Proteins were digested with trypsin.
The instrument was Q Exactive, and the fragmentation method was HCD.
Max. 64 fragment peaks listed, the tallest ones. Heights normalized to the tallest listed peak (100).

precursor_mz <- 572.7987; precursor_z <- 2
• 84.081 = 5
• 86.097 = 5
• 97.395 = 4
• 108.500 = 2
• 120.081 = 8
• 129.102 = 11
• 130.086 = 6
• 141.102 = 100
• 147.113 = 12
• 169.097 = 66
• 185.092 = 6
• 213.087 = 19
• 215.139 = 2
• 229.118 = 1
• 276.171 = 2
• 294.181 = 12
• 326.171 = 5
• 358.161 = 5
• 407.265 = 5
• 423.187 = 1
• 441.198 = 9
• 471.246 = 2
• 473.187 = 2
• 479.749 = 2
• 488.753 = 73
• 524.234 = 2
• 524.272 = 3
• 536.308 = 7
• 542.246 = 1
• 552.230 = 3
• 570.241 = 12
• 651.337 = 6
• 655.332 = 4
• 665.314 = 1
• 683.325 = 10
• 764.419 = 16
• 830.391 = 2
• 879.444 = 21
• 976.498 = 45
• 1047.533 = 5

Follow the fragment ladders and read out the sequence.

Converting the precursor at m/z 572.7987 (2+) to neutral mass gives 1143.583 Da.

Reading from the C-terminal end, the y series starts at water plus a proton (19.018):
y1 147.113: +128.095 = K
y2 294.181: +147.068 = F
y3 407.265: +113.084 = L/I
y4 536.308: +129.043 = E
y5 651.337: +115.029 = D
y6 764.419: +113.082 = L/I
y7 879.444: +115.025 = D
y8 976.498: +97.054 = P
y9 1047.533: +71.035 = A
Going from the last y ion to the whole peptide (MH+): 97.06 = P

Assigned peptide PAPDLDEIFK, theoretical mass 1143.581 Da. The ladders do not distinguish L from I.

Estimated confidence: 99%
Peak annotations: 147.11 (y1) | 294.18 (y2) | 407.27 (y3) | 536.31 (y4) | 651.34 (y5) | 326.17 (y5 2+) | 764.42 (y6) | 879.44 (y7) | 976.50 (y8) | 488.75 (y8 2+) | 1047.53 (y9) | 524.27 (y9 2+) | 169.10 (b2) | 129.10 (y1-H2O) | 130.09 (y1-NH3) | 276.17 (y2-H2O) | 479.75 (y8-H2O 2+) | 141.10 (a2) | 185.09 (internal PD-CO) | 213.09 (internal PD) | 229.12 (internal DL) | 358.16 (internal LDE) | 441.20 (internal PDLD) | 471.25 (internal LDEI) | 473.19 (internal DLDE) | 570.24 (internal PDLDE) | 683.33 (internal PDLDEI) | 84.08 (immonium K-NH3) | 86.10 (immonium L/I) | 120.08 (immonium F)